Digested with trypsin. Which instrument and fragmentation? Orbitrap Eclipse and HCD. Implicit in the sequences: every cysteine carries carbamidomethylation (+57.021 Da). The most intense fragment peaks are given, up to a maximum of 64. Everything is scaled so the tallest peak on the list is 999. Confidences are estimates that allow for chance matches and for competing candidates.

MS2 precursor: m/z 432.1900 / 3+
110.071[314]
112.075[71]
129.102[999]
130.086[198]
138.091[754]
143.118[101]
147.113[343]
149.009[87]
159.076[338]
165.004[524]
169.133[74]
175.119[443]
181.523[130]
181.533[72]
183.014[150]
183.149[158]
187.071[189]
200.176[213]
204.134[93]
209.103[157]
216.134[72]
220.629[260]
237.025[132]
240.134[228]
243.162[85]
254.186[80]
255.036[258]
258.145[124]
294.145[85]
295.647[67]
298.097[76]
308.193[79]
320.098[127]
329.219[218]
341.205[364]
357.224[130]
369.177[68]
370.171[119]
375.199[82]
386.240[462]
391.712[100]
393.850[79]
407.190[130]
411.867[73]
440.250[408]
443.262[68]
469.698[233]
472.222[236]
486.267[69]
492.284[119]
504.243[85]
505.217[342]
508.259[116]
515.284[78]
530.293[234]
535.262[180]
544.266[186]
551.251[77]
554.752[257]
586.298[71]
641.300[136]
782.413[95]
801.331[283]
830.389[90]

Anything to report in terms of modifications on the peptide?
None to report.

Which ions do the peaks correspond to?
* 110.071 = immonium H
* 159.076 = a2
* 175.119 = y1
* 187.071 = b2
* 258.145 = a3
* 370.171 = y9 3+
* 375.199 = y3
* 393.850 = y10 3+
* 469.698 = y7 2+
* 504.243 = y4
* 505.217 = y8 2+
* 554.752 = y9 2+
* 641.300 = y5
* 801.331 = y6

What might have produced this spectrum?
{"DAVAHCHEAER": "99%"}